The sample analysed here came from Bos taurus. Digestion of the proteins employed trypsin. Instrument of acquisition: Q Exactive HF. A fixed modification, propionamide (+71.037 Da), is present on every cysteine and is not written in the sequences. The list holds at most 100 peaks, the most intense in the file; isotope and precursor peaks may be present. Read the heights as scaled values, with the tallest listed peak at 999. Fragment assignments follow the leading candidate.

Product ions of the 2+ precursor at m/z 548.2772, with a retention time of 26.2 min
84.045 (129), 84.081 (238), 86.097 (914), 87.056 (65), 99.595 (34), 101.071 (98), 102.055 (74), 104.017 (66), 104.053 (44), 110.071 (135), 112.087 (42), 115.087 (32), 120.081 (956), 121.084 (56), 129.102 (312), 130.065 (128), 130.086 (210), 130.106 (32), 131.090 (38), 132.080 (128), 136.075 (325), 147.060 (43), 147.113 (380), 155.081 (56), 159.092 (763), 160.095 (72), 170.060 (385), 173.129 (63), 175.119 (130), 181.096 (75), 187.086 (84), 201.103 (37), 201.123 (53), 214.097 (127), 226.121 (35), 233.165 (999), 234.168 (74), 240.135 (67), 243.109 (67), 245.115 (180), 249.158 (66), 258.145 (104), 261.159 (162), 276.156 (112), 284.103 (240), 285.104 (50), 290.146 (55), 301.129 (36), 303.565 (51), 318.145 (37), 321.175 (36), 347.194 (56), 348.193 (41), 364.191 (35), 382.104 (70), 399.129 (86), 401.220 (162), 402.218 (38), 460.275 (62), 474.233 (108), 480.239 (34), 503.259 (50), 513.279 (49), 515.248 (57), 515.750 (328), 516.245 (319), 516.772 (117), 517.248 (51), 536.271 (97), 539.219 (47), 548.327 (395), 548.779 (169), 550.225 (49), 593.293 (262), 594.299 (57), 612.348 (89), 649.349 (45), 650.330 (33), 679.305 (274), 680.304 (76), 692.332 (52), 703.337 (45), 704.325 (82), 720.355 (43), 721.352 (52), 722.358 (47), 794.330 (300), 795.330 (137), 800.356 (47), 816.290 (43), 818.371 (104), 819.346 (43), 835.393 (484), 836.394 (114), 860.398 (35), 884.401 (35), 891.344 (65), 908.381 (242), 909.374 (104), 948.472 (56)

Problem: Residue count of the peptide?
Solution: A total of 9 residues.

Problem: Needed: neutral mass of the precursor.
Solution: Mass (neutral) 1094.540 Da, computed as (m/z − 1.00728) × 2.

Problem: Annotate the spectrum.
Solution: 147.113: y1, 276.156: y2, 536.271: y4, 593.293: y5, 721.352: y6, 835.393: y7, 948.472: y8, 261.159: b2, 503.259: b4, 129.102: y1-H2O, 130.086: y1-NH3, 258.145: y2-H2O, 703.337: y6-H2O, 704.325: y6-NH3, 818.371: y7-NH3, 233.165: a2, 155.081: GP internal, 243.109: NQ internal, 318.145: GPY internal, 84.045: immonium E-H2O, 84.081: immonium K-NH3, 86.097: immonium L/I, 87.056: immonium N, 101.071: immonium Q, 102.055: immonium E, 120.081: immonium F, 136.075: immonium Y, 121.084: immonium F iso1, 130.106: y1-H2O iso1, 131.090: y1-NH3 iso1, 234.168: a2 iso1, 594.299: y5 iso1, 722.358: y6 iso1, 836.394: y7 iso1

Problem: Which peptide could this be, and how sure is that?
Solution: {"FINQGPYEK": "very strong, 99%"}

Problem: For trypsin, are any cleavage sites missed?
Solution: Zero missed sites.

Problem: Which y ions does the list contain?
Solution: y1, y2, y4, y5, y6, y7 and y8.